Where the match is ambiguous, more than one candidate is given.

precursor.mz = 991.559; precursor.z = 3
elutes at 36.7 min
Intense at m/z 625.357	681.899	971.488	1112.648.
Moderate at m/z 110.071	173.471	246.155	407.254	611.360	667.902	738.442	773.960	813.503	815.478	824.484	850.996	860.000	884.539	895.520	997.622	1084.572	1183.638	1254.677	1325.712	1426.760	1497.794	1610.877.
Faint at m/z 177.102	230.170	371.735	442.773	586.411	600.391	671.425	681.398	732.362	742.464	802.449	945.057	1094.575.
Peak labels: y2 = 246.155, y7 = 732.362, y10 = 971.488, y11 = 1084.572, y12 = 1183.638, y13 = 1254.677, y14 = 1325.712, y15 = 1426.760, y16 = 1497.794, y17 = 1610.877, b4 = 600.391, b5 = 671.425, b6 = 742.464, b7 = 813.503, b8 = 884.539, b9 = 997.622, b10 = 1112.648, b11²⁺ = 625.357, b12²⁺ = 681.899, b13²⁺ = 738.442, b14²⁺ = 773.960, b15²⁺ = 824.484, b16²⁺ = 860.000, b17²⁺ = 895.520, b18²⁺ = 945.057, b15-H2O²⁺ = 815.478, b16-H2O²⁺ = 850.996, immonium H = 110.071, tag ion = 230.170
Top candidate: [TMT6plex]-SLGLAAAALDHIIATAAVLPAAGSNIDAR
How sure: 0.99
Modifications: a TMT 6/10/11-plex tag on the N-terminus
Molecular formula: C128[13C]4H223N36[15N]O40
Bond coverage: 18 of 28
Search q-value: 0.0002
Organism: Chaetomium thermophilum
Precursor neutral mass: 2971.655 Da
Order taken from the database: S1-L4, P20-A22, G23-D27, A28-R29

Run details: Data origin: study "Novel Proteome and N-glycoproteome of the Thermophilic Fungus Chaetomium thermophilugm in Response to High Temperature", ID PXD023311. Derived from Thermochaetoides thermophila. The sample: strain: CGMCC 3.17990; material: mycelium; medium: CCM medium; time: 3 days growth; temperature: 30, 50 and 55 °C mixed in one TMT set; fraction: 14. Proteins were subjected to digestion with trypsin. The peptide ions were fragmented by HCD; the mass spectrometer was Q Exactive Plus.